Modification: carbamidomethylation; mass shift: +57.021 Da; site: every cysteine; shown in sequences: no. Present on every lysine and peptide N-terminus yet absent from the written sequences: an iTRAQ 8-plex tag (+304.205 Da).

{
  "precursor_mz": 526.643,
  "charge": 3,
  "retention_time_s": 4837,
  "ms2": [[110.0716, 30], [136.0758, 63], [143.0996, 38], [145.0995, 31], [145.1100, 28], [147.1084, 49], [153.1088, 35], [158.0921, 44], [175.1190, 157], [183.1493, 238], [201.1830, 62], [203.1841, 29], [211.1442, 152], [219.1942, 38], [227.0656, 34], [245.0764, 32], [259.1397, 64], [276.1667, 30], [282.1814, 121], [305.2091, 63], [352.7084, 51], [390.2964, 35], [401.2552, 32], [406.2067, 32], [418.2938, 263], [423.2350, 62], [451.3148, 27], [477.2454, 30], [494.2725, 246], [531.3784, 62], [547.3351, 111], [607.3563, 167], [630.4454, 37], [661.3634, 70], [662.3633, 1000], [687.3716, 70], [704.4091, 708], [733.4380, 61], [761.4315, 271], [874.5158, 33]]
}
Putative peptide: LEDVLPLAFTR
How sure: 99%
Modifications: only the fixed ones
Calculated mass: 1576.9131 Da
Protein: Heterochromatin protein 1-binding protein 3 (HP1BP3, Q5SSJ5)
Residues: 259-269
Species: Homo sapiens
Neutral mass: 1576.907 Da
Fragment annotation: [(175.1190, "y1 +R"), (276.1667, "y2 +T"), (423.2350, "y3 +F"), (494.2725, "y4 +A"), (607.3563, "y5 +L"), (704.4091, "y6 +P"), (352.7084, "y6++"), (418.2938, "b1 +L"), (547.3351, "b2 +E"), (662.3633, "b3 +D"), (761.4315, "b4 +V"), (874.5158, "b5 +L"), (158.0921, "y1-NH3"), (259.1397, "y2-NH3"), (406.2067, "y3-NH3"), (477.2454, "y4-NH3"), (733.4380, "a4"), (183.1493, "internal-LP-CO"), (211.1442, "internal-LP"), (227.0656, "internal-ED-H2O"), (245.0764, "internal-ED"), (282.1814, "internal-PLA")]

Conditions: The sample analysed here came from Homo sapiens. Conditions of this sample: material: uterosacral ligament connective tissue. The enzyme used for digestion was trypsin. Measurements were performed with Q Exactive as the instrument.